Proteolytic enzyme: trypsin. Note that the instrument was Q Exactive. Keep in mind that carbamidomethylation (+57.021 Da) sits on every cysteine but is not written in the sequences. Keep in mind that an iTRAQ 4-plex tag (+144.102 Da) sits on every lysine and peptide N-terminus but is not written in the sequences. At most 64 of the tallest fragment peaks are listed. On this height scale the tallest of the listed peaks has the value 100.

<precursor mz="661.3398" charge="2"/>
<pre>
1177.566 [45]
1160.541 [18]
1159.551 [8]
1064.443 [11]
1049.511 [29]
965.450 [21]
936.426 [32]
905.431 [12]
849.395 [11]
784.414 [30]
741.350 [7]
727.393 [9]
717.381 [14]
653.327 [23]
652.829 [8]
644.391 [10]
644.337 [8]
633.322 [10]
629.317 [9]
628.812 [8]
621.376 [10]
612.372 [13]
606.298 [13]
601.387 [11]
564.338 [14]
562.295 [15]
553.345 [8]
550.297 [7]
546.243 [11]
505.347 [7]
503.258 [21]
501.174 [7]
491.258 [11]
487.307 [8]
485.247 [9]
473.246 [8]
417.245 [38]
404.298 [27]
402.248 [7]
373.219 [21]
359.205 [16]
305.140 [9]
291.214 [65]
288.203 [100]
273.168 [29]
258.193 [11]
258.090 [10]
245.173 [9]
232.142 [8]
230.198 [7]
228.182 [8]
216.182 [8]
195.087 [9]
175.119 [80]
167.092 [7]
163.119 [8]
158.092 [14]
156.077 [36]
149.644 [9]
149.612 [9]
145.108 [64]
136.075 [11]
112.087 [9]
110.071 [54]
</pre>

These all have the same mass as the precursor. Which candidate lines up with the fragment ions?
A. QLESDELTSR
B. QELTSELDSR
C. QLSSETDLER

Candidate C. Matched b and y ions per candidate: 4 for A, 3 for B and 8 for C.

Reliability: 99%
Explained peaks:
175.119	y1
417.245	y3
633.322	y5
849.395	y7
936.426	y8
1049.511	y9
273.168	b1
905.431	b7
158.092	y1-NH3
245.173	a1
652.829	prec-NH3^2
112.087	Imm-R-NH3
145.108	intact tag